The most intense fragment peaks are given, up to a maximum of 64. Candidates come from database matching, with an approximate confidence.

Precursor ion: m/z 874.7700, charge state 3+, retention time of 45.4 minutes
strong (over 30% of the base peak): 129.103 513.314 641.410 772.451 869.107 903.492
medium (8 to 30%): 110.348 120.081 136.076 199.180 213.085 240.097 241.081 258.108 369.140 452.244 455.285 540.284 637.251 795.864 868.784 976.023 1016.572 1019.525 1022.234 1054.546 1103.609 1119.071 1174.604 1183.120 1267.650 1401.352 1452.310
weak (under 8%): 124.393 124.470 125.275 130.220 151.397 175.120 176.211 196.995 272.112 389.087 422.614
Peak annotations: 513.314 y4 | 903.492 y7 | 772.451 y6 | 869.107 precursor-NH3 3+ | 641.410 y5 | 1119.071 y19 2+ | 1016.572 y8 | 1183.120 y20 2+ | 1174.604 y20-NH3 2+ | 241.081 b2-NH3 | 1103.609 y9 | 369.140 b3-NH3 | 868.784 precursor-H2O 3+ | 1054.546 y18 2+ | 258.108 b2 | 452.244 y7 2+ | 136.076 imm Y | 213.085 int. PD | 240.097 b2-H2O | 175.120 y1
Leading candidate: QEQEASPDRTTLYSLMMKPIQR (confidence 0.90)
Mass error: -2.3 ppm; Matched intensity: 67%; Bonds covered: 10 of 21; Organism: Homo sapiens

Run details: Taxonomy: Homo sapiens. Cleaved with trypsin. How were the ions fragmented? By HCD.